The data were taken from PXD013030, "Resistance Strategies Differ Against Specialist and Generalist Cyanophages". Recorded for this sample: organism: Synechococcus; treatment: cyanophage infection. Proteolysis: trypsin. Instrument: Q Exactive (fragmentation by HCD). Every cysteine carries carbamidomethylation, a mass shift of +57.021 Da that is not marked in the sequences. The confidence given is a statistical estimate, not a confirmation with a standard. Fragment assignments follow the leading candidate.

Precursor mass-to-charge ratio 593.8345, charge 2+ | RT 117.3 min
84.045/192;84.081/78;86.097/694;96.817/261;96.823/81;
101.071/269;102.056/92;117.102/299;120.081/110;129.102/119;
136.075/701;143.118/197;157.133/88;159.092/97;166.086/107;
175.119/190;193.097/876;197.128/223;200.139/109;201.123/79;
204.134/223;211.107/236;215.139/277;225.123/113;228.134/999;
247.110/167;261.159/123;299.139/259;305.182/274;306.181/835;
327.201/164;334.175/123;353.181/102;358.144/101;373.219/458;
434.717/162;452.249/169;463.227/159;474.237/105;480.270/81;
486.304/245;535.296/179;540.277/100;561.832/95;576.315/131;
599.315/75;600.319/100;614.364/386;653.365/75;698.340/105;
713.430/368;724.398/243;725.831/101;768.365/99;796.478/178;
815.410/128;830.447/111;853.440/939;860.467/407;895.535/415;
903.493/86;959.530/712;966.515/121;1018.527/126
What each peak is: 84.045 imm Q-NH3, 86.097 imm L/I, 101.071 imm Q, 175.119 y1, 200.139 a2, 211.107 b2-NH3, 228.134 b2, 327.201 b3, 373.219 y3, 474.237 b4, 480.270 y8²⁺, 486.304 y4, 535.296 y9-H2O²⁺, 561.832 prec-CH4SO²⁺, 614.364 y5, 713.430 y6, 860.467 y7, 895.535 y8-CH4SO, 959.530 y8
Best match: VQVM[Oxidation]VQLPTR 99%
Calculated monoisotopic mass: 1185.6540 Da; Share of listed intensity explained: 41%; Bond coverage: 7 of 9; Precursor neutral mass: 1185.654 Da